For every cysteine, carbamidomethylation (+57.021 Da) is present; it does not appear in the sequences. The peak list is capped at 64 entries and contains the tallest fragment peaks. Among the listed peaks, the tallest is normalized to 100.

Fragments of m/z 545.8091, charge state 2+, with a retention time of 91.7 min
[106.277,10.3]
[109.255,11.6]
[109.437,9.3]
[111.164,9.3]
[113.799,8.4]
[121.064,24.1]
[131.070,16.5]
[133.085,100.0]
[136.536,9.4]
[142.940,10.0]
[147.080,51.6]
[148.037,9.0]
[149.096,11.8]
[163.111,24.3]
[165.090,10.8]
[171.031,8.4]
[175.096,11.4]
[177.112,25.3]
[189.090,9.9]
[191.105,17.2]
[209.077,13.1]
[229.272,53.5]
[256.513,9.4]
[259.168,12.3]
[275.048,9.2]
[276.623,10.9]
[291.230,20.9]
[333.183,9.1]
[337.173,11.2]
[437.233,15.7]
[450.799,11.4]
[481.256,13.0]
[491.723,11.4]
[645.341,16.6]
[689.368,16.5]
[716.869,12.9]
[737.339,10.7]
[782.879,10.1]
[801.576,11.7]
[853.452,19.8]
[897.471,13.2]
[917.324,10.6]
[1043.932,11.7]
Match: GNGFRLLSAR (prob. 0.60); or something unlisted (prob. 0.40)
Precursor neutral mass: 1089.604 Da
Fragment matches: 333.183 -> y3 +SAR; 645.341 -> b6

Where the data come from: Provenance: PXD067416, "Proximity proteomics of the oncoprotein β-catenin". Origin (species): Homo sapiens. Sample conditions: strain: HEK293T; material: cells, streptavidin pull-down of biotinylated proteins; treatment: biotin; dose: 500 µM biotin; time: 0.5 h biotin labelling; medium: DMEM with 10% fetal bovine serum. The peptides come from proteins digested with trypsin. Precursors were fragmented using HCD; instrument: LTQ Orbitrap Velos.